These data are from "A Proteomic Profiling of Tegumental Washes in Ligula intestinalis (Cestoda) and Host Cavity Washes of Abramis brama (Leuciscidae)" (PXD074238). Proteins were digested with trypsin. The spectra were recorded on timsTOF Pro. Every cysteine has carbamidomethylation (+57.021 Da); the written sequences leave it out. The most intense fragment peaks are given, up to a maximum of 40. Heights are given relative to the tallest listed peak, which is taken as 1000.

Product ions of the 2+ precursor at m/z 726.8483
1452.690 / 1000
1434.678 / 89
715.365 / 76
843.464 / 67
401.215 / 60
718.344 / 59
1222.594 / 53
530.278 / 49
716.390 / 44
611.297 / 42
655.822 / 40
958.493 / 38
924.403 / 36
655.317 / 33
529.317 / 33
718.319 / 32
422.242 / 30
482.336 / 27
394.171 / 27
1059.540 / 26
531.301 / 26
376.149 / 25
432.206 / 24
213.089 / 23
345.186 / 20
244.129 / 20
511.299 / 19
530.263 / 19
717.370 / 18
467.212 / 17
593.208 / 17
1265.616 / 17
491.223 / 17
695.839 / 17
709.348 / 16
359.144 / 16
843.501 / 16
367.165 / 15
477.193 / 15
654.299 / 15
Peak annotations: 213.089 [b2-H2O]; 376.149 [b3-H2O]; 401.215 [y3]; 422.242 [y7²⁺]; 477.193 [b4-H2O]; 511.299 [y4-H2O]; 529.317 [y4]; 530.278 [y9²⁺]; 655.317 [y11²⁺]; 655.822 [y11²⁺ 13C]; 715.365 [y6]; 718.344 [p-NH3²⁺]; 843.464 [y7]; 924.403 [b8]; 958.493 [y8]; 1059.540 [y9]; 1222.594 [y10]; 1452.690 [p]
Proposed peptides:
1) [Acetyl]-TSYTDKGEKPER	0.99
Modified residues: acetylation on the N-terminus
Molecular formula: C61H97N17O24
Precursor mass error: -4.9 ppm
Matched intensity: 75%
Neutral mass: 1451.682 Da
Residues whose order the peaks leave open: G7-E8, P10-R12